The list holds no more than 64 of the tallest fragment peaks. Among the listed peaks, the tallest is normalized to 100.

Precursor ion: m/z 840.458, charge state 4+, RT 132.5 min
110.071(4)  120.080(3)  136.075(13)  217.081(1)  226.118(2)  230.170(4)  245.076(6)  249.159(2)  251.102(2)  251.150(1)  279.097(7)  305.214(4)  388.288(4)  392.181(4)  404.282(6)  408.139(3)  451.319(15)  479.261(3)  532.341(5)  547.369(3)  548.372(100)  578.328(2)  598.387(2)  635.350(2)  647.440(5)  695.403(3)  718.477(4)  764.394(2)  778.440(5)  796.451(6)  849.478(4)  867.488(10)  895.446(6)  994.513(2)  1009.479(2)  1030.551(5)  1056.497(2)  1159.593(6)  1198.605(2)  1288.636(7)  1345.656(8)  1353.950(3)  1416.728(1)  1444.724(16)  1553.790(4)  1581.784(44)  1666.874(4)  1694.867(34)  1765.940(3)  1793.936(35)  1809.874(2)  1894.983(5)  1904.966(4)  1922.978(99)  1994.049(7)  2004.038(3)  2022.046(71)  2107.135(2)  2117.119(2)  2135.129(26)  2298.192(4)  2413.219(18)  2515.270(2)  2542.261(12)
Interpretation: [+304.2071]-VQYTAYEEGVHLVEVLYDEVAVPK[+304.2071] (99%)
PTMs: a TMTpro tag on the N-terminus and a TMTpro tag on K24
Molecular formula: C143[13C]14H242N30[15N]4O46
Monoisotopic mass: 3357.7994 Da
Bonds covered: 23 of 23
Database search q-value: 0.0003
Source protein: Filamin-C (Flnc, Q8VHX6)
Residues: 1315-1338
Taxon: Mus musculus
Precursor neutral mass: 3357.803 Da
Order not fixed by the main ion series: none
Ions assigned:
451.319: y1
548.372: y2
647.440: y3
718.477: y4
404.282: b1
532.341: b2
695.403: b3
796.451: b4
867.488: b5
1030.551: b6
1159.593: b7
1288.636: b8
1345.656: b9
1444.724: b10
1581.784: b11
1694.867: b12
1793.936: b13
1922.978: b14
2022.046: b15
2135.129: b16
2298.192: b17
2413.219: b18
2542.261: b19
778.440: b4-18
849.478: b5-18
1904.966: b14-18
2004.038: b15-18
2117.119: b16-18
1198.605: b18-17^2+
1416.728: a10
1553.790: a11
1666.874: a12
1765.940: a13
1894.983: a14
1994.049: a15
2107.135: a16
217.081: internal DE-28
245.076: internal DE
251.102: internal YD-28
251.150: internal HL
279.097: internal YD
392.181: internal LYD
408.139: internal YDE
479.261: internal HLVE
110.071: Imm-H
136.075: Imm-Y
305.214: tag ion

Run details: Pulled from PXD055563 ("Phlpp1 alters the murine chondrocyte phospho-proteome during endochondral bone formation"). The sample was obtained from Mus musculus. Sample conditions: material: chondrocytes; extract: total protein (unenriched); fraction: 01. Proteolytic enzyme: trypsin. Instrument | Orbitrap Fusion Lumos.